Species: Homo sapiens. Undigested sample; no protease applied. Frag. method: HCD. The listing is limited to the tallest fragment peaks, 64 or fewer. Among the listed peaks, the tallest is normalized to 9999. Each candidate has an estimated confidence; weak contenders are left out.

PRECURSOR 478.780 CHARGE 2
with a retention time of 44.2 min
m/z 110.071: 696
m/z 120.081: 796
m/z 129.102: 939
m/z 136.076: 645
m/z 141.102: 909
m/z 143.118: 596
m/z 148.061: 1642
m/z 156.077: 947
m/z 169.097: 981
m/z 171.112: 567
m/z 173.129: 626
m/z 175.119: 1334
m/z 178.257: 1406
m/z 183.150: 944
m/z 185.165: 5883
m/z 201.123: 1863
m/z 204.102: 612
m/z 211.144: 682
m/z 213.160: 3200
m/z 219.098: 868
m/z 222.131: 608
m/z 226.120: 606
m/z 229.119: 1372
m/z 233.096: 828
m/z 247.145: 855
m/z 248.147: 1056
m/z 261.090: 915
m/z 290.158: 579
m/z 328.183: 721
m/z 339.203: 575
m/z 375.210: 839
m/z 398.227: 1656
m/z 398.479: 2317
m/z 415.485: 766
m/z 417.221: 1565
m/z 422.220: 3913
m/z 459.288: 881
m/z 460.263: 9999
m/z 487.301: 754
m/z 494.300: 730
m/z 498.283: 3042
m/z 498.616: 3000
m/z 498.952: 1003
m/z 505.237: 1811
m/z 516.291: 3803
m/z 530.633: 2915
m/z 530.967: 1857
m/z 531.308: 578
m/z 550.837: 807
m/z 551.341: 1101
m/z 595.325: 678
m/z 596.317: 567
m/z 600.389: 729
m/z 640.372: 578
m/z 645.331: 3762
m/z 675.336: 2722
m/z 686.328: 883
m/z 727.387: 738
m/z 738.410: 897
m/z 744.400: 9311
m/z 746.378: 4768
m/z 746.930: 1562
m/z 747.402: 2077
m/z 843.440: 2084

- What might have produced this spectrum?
  LVVEVANGR
Estimated probability: 95%

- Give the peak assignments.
  y1: 175.119
a2: 185.165
b2: 213.160
y4: 417.221
y5: 516.291
y6: 645.331
y7: 744.400

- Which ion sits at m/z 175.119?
  m/z 175.119 is assigned as y1, that is, the last residue (R), charge 1+.

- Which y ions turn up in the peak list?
  y1, y4, y5, y6 and y7.